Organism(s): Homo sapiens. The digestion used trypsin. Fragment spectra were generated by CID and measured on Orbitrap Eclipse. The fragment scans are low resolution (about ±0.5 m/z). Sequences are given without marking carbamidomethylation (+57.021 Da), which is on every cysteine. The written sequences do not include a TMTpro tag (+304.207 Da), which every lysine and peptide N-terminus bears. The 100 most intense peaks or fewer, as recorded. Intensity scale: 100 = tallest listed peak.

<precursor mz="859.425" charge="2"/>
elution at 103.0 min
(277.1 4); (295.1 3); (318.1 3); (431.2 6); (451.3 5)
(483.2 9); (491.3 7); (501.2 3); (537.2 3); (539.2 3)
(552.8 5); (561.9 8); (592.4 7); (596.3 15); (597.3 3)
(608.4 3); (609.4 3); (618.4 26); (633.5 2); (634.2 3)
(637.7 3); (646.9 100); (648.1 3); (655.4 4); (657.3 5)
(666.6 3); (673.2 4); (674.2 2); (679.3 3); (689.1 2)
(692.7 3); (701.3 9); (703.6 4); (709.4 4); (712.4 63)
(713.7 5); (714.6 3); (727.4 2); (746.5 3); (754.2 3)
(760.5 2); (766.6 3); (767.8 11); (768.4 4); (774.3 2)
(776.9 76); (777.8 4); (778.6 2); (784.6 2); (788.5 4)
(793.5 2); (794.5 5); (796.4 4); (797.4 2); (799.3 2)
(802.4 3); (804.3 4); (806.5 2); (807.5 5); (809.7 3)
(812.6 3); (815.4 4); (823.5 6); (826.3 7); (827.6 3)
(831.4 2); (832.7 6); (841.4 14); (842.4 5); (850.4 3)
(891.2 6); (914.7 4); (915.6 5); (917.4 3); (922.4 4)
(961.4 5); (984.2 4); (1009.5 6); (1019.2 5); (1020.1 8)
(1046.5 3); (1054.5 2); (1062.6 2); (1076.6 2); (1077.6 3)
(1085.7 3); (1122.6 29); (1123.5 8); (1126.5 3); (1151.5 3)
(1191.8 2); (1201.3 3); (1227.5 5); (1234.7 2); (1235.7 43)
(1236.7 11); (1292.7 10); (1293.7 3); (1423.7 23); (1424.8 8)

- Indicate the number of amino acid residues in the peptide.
  Length: 12 residues.

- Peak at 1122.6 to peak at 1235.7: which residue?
  The step is 113.1; leucine or isoleucine (L/I) has residue mass 113.1 and matches it.

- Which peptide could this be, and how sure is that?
  1. WTSQDSLLGMEF (0.99)

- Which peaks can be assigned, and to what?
  277.1: y2-H2O; 295.1: y2; 483.2: y4; 491.3: b1; 592.4: b2; 596.3: y5; 597.3: y5 isotope; 679.3: b3; 709.4: y6; 796.4: y7; 797.4: y7 isotope; 807.5: b4; 922.4: b5; 1009.5: b6; 1122.6: b7; 1123.5: b7 isotope; 1126.5: y10; 1227.5: y11; 1235.7: b8; 1236.7: b8 isotope; 1292.7: b9; 1293.7: b9 isotope; 1423.7: b10; 1424.8: b10 isotope